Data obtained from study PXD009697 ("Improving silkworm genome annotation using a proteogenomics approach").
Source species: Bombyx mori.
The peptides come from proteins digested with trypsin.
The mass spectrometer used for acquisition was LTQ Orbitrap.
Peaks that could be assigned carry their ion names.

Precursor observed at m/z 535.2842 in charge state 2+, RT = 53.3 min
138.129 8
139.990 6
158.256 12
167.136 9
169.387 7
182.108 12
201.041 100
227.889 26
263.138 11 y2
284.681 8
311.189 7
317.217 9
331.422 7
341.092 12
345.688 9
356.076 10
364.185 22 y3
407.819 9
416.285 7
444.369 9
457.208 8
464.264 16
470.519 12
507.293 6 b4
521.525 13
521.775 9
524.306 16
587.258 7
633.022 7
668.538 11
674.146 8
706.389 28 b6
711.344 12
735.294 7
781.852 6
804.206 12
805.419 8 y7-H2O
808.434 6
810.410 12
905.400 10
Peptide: FVFLAQTPF - doubtful, 35%
Measured neutral mass: 1068.554 Da